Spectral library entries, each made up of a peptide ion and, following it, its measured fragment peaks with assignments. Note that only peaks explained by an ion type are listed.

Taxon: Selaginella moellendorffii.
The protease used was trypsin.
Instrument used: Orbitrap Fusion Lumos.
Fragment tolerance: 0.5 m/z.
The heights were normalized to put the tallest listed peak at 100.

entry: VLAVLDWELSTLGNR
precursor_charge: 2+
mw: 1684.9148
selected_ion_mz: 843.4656
masses: [346.3, 560.5, 611.6, 647.6, 760.6, 797.6, 834.3, 889.7, 926.7, 1039.8, 1040.9, 1075.8, 1108.9, 1126.8, 1190.8, 1191.9, 1210.0, 1303.9, 1305.0, 1322.9]
heights: [24, 48, 26, 78, 45, 30, 51, 47, 38, 100, 36, 41, 27, 26, 78, 39, 28, 62, 38, 49]
annotation: ["y3", "y5", "b6", "y6", "y7", "b7", "parent-18(2+)", "y8", "b8", "b9", "b9 M+1", "y9", "b10-18", "b10", "y10", "y10 M+1", "b11-18", "y11", "y11 M+1", "b12-18"]
Confidence: 0.99

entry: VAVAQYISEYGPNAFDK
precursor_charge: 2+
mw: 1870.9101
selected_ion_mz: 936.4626
masses: [691.5, 745.6, 748.5, 749.6, 911.6, 912.7, 1040.8, 1106.8, 1124.8, 1125.8, 1127.7, 1128.8, 1181.9, 1240.8, 1241.7, 1404.0, 1405.0, 1464.0, 1531.9]
heights: [40, 30, 79, 27, 67, 34, 23, 21, 68, 22, 100, 32, 33, 49, 26, 45, 20, 21, 19]
annotation: ["y6", "b7", "y7", "y7 M+1", "y8", "y8 M+1", "y9", "b10-18", "b10", "b10 M+1", "y10", "y10 M+1", "b11", "y11", "y11 M+1", "y12", "y12 M+1", "b14", "y13"]
Confidence: 0.99

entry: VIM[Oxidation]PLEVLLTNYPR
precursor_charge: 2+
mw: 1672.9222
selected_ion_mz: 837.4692
masses: [650.5, 699.6, 763.7, 828.8, 876.7, 975.8, 1024.8, 1104.9, 1315.0, 1316.0]
heights: [30, 22, 36, 44, 25, 32, 44, 25, 100, 35]
annotation: ["y5", "b6", "y6", "parent-18(2+)", "y7", "y8", "b9", "y9", "y11", "y11 M+1"]
Confidence: 0.99